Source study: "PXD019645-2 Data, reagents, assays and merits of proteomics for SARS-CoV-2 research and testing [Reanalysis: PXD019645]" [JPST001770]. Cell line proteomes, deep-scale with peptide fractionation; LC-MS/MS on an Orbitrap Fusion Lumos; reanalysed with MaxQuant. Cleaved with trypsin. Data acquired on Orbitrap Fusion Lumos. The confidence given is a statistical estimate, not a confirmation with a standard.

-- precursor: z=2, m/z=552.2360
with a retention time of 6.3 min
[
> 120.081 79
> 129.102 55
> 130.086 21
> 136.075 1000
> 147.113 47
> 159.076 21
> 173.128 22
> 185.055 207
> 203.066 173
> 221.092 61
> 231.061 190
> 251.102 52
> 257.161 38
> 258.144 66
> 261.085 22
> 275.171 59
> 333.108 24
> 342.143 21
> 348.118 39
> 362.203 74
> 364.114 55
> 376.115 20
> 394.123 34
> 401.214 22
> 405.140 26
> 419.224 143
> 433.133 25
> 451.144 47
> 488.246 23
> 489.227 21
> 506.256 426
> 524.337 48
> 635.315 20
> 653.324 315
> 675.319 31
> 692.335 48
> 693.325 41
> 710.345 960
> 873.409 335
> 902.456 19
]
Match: DDYGFSGSQK
Chance of being right: 99%
Mods: none
Formula: C47H66N12O19
Theoretical neutral mass: 1102.4567 Da
Explained intensity: 88%
Backbone bonds with an ion: 8 of 9
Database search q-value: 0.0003
Observed mass: 1102.457 Da
Residues whose order the peaks leave open: none
Ion assignments: imm Y (136.075), y7 (710.345), y5 (506.256), y8 (873.409), y6 (653.324), b2 (231.061), a2 (203.066), y4 (419.224), imm F (120.081), y3 (362.203), y2-NH3 (258.144), YG internal (221.092), y2 (275.171), y1-H2O (129.102), y7-H2O (692.335), y1 (147.113), b4 (451.144), y7-NH3 (693.325), y2-H2O (257.161), b3 (394.123), b4-H2O (433.133), y5-H2O (488.246), y4-H2O (401.214), y5-NH3 (489.227), y1-NH3 (130.086), b3-H2O (376.115), y6-H2O (635.315)